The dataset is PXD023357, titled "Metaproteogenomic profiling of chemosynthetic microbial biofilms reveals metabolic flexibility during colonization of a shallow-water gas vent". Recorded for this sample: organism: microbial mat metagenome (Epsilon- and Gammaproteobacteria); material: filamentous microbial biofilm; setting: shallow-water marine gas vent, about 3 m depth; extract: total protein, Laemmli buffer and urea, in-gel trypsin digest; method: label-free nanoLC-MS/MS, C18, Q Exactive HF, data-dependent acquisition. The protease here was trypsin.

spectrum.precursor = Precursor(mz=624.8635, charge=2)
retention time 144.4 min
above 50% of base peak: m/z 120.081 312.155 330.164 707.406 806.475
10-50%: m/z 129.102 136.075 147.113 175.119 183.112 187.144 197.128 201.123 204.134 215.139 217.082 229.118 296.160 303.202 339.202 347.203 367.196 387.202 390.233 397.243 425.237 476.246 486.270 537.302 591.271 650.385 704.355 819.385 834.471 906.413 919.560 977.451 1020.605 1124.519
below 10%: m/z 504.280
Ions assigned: 120.081 imm. F; 129.102 y1-H2O+; 147.113 y1+; 187.144 int TL-CO; 197.128 int TL-H2O; 201.123 a2+; 204.134 y2+; 215.139 int TL; 217.082 int DT; 229.118 b2+; 303.202 y3+; 312.155 b3-H2O+; 330.164 b3+; 390.233 y4+; 425.237 b4-H2O+; 537.302 y5+; 650.385 y6+; 707.406 y7+; 806.475 y8+; 919.560 y9+; 1020.605 y10+
Leading candidate: LDTLVGLFSVGK [high, 99%]
Modifications: none; Formula: C58H97N13O17; Calculated monoisotopic mass: 1247.7125 Da; Mass error: -0.1 ppm; Observed mass: 1247.712 Da; Order not shown by the fragments: L1-D2
Another precursor seems to contribute: ELAAFSQFASDLDEATR, 3+, precursor 624.30. Ions: 175.119 y1+; 347.203 y3+; 476.246 y4+; 591.271 y5+; 704.355 y6+; 819.385 y7+; 906.413 y8+; 977.451 y9+; 1124.519 y10+